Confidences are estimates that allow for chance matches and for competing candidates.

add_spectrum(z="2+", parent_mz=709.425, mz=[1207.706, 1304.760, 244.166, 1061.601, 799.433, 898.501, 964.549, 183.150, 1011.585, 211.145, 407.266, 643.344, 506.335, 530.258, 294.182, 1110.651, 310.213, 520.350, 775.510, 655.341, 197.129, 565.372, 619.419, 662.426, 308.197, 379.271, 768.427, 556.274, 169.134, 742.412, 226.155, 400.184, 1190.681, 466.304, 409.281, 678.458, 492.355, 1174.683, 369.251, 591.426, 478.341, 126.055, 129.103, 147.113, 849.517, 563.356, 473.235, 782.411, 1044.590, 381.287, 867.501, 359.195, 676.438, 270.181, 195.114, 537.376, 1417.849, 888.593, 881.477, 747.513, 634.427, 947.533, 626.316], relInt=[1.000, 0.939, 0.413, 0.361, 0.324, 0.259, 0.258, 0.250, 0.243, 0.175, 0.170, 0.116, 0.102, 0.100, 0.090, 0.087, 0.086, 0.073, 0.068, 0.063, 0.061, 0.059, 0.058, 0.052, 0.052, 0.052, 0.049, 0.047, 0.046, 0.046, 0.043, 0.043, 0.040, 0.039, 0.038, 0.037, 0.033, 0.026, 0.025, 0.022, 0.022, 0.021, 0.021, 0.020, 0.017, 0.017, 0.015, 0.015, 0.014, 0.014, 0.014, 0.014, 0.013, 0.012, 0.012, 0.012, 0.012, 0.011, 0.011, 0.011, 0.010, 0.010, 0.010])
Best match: LPPVLVGVLGNDPK
Assignment confidence: very strong
PTMs: none
Molecular formula: C66H112N16O18
Monoisotopic mass: 1416.8341 Da
Cleavages seen: 13 of 13
Observed mass: 1416.835 Da
Residues whose order the peaks leave open: none
Fragment assignments: y1-H2O (129.103); y1 (147.113); PV-CO internal (169.134); a2 (183.150); PP internal (195.114); PV internal (197.129); b2 (211.145); y2-H2O (226.155); y2 (244.166); LVG internal (270.181); PPV internal (294.182); b3 (308.197); PVL internal (310.213); y3 (359.195); VLVG internal (369.251); a4 (379.271); LGND internal (400.184); b4 (407.266); PVLV internal (409.281); PVLVG internal (466.304); y4 (473.235); a5 (492.355); PPVLV internal (506.335); b5 (520.350); y5 (530.258); PPVLVG internal (563.356); PVLVGV internal (565.372); a6 (591.426); b6 (619.419); y6-NH3 (626.316); y6 (643.344); b7 (676.438); y7 (742.412); a8 (747.513); b8 (775.510); y8-NH3 (782.411); y8 (799.433); y9-NH3 (881.477); b9 (888.593); y9 (898.501); y10 (1011.585); y11 (1110.651); b12 (1174.683); y12-NH3 (1190.681); y12 (1207.706); y13 (1304.760); prec (1417.849)

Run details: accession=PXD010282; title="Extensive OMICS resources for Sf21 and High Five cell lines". The study covers Spodoptera frugiperda and Trichoplusia ni. Recorded for this sample: strain: High Five; material: cells; extract: tryptic peptides, high pH reversed-phase prefractionated; method: MaxQuant Andromeda peak list, HCD FTMS. Peptides were produced with trypsin as the protease. Note that fragments of known charge are reported as if singly charged.